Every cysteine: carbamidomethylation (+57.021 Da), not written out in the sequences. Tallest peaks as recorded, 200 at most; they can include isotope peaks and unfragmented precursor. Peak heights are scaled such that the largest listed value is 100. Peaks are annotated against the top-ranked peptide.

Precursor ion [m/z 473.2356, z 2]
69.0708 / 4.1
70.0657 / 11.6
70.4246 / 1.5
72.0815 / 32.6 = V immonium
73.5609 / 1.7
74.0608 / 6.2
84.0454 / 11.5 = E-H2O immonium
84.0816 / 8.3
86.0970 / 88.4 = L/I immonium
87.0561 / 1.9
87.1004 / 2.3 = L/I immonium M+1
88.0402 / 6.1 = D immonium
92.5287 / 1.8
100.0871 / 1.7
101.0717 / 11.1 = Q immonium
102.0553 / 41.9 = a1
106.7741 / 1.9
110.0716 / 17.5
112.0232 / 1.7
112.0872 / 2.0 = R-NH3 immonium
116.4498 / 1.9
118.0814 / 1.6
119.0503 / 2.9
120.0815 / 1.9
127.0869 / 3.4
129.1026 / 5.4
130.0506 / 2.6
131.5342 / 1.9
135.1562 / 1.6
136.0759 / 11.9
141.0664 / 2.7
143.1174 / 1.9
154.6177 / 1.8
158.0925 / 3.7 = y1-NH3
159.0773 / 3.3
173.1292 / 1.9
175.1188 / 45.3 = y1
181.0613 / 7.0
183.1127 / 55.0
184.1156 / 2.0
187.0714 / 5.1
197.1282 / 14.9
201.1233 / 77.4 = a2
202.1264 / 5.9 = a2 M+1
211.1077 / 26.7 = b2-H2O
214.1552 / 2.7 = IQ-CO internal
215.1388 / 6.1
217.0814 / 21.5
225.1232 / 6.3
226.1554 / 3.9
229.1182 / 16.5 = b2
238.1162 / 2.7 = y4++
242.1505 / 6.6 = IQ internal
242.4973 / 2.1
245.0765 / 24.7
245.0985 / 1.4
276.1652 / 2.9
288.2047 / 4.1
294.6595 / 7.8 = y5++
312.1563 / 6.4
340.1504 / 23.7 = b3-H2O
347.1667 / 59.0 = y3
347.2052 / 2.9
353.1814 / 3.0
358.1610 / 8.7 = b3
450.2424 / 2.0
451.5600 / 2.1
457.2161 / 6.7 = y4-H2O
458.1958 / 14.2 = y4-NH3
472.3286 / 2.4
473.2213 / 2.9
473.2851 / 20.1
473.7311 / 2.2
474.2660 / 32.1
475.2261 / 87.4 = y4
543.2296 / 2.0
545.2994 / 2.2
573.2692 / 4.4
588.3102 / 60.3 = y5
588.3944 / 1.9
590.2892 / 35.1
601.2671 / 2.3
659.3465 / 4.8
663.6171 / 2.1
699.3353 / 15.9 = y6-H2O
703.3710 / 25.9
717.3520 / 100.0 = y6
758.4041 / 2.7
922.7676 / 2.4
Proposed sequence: EVEIQGDR
P(correct): 0.99
Calculated mass: 944.4563 Da | Share of listed intensity explained: 64% | Backbone bonds with an ion: 5 of 7 | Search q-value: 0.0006 | Observed mass: 944.457 Da | Order taken from the database: E1-V2, G6-D7

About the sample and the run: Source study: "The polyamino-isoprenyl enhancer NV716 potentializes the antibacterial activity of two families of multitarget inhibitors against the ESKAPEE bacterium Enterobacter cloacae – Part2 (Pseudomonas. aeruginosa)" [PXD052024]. The analysed material came from Pseudomonas aeruginosa BWHPSA046. Proteolytic enzyme: trypsin. Recorded on Q Exactive Plus. The peak lists were processed by MaxQuant, which moves fragments of known charge to their 1+ m/z.